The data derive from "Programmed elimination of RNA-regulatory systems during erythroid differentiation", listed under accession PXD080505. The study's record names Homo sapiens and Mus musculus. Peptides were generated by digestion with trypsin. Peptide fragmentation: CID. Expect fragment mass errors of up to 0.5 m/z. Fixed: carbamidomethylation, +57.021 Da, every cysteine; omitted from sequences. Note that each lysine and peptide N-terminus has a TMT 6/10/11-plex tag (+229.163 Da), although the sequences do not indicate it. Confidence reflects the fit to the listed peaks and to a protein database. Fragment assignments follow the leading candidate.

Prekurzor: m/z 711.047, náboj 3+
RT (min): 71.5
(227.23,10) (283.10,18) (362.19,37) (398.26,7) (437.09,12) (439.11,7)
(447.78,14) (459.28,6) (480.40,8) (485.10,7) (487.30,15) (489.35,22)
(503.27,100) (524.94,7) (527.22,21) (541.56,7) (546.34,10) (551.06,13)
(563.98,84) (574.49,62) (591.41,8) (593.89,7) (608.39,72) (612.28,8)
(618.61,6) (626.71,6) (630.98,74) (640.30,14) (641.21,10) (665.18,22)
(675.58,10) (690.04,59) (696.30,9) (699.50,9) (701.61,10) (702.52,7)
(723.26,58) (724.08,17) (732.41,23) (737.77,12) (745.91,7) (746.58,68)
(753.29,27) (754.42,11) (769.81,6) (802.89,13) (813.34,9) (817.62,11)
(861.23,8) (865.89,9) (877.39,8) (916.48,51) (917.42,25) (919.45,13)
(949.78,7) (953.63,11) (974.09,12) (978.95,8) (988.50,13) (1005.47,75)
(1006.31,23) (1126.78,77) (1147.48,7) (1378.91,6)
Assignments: 227.23 [y2], 527.22 [y4], 640.30 [y5], 916.48 [y7], 1126.78 [y9], 563.98 [y9(2+)], 480.40 [b2], 723.26 [b4], 362.19 [b4(2+)], 877.39 [b6], 439.11 [b6(2+)], 1005.47 [b7], 503.27 [b7(2+)], 1378.91 [b10], 690.04 [b10(2+)], 746.58 [b11(2+)], 802.89 [b12(2+)], 817.62 [y14-H2O(2+)], 591.41 [b3-NH3], 608.39 [b3 or b9(2+)], 753.29 [y6 or y13-H2O(2+)], 988.50 [b15(2+) or b7-NH3], 724.08 [b4 iso1], 917.42 [y7 iso1], 1006.31 [b7 iso1]
Ranked matches:
1) LHQDPGQPLYILWNAH	secure, 99%
PTMs: only the fixed ones; Elemental formula: C97[13C]4H148N25[15N]O25; Monoisotopic mass: 2130.1213 Da; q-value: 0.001; Observed mass: 2130.119 Da; Cleavage: one end was not made by the enzyme